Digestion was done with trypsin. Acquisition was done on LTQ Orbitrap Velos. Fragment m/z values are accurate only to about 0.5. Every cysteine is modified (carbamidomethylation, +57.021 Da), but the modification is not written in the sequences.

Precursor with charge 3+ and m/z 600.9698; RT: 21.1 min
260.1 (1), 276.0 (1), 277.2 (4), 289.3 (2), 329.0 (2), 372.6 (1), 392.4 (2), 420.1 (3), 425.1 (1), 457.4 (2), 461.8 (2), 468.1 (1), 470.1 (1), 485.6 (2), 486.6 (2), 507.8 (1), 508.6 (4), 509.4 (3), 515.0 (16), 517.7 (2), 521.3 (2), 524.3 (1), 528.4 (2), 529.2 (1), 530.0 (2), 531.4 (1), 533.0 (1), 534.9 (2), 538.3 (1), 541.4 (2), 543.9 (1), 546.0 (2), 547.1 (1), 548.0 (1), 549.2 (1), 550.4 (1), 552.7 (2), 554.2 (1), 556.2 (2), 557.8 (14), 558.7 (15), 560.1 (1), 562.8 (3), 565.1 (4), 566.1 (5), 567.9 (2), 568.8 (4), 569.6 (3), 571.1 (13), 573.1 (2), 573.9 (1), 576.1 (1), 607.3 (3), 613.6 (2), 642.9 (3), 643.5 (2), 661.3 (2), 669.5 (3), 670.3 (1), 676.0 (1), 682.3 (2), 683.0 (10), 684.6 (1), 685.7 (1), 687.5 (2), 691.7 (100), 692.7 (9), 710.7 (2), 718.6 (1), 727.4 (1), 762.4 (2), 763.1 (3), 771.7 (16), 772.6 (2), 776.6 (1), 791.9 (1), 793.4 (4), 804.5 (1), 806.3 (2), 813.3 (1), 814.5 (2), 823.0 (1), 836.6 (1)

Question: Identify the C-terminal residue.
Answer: Arginine, R.

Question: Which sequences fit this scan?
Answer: AGMCPAVGSSPTRPTRR
Posterior probability: 99%

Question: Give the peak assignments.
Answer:
y10++	557.8
y12++ +AV	642.9
y13++ +P	691.7
y14++ +C	771.7
y14+++	515.0
b4+	420.1
b7+ +PAV	687.5
b12++ or y15+++	558.7

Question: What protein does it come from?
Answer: WAP four-disulfide core domain 2 (WFDC2, A0A8V0YTD7), residues 59 to 75.